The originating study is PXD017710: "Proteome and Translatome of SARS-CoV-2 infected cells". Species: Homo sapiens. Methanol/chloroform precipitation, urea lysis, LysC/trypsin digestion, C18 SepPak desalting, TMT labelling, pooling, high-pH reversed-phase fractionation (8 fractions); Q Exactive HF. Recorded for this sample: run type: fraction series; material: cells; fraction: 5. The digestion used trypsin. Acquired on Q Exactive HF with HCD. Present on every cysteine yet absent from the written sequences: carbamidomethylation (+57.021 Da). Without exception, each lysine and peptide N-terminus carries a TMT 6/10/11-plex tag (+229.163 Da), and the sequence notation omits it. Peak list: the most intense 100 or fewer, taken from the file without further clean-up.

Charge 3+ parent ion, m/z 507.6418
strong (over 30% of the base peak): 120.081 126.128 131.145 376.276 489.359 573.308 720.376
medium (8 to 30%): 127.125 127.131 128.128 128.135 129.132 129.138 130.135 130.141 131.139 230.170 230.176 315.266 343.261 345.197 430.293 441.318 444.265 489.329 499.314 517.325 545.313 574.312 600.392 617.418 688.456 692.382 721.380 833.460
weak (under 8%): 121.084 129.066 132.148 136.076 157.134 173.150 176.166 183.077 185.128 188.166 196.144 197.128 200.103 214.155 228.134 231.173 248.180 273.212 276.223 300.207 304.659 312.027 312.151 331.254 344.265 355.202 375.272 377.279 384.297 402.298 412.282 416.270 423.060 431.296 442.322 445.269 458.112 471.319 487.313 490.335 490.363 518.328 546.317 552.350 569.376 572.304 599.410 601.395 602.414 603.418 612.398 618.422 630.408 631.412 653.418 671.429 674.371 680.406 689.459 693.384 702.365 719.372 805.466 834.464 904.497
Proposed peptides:
* DVEFLAQLK	99%
Theoretical neutral mass: 1519.9016 Da
Error: +1.3 ppm
Ions assigned: 131.145 reporter ion | 573.308 b(3)+ | 720.376 b(4)+ | 376.276 y(1)+ | 120.081 immonium F | 126.128 reporter ion | 489.359 y(2)+ | 692.382 a(4)+ | 230.170 intact tag | 444.265 b(2)+ | 345.197 b(1)+ | 600.392 y(3)-NH3+ | 721.380 b(4)+ iso1 | 574.312 b(3)+ iso1 | 833.460 b(5)+ | 127.131 reporter ion | 130.135 reporter ion | 545.313 a(3)+ | 129.138 reporter ion | 129.132 reporter ion | 128.135 reporter ion | 617.418 y(3)+ | 127.125 reporter ion | 128.128 reporter ion | 130.141 reporter ion | 131.139 reporter ion | 688.456 y(4)+ | 416.270 a(2)+ | 490.363 y(2)+ iso1 | 693.384 a(4)+ iso1 | 200.103 AQ internal | 805.466 a(5)+ | 377.279 y(1)+ iso1 | 834.464 b(5)+ iso1 | 904.497 b(6)+ | 121.084 immonium F iso1 | 132.148 reporter ion iso1 | 601.395 y(3)-NH3+ iso1 | 671.429 y(4)-NH3+ | 618.422 y(3)+ iso1 | 157.134 LA-CO internal | 546.317 a(3)+ iso1 | 445.269 b(2)+ iso1 | 599.410 y(3)-H2O+ | 689.459 y(4)+ iso1 | 185.128 LA internal | 231.173 intact tag iso1 | 702.365 b(4)-H2O+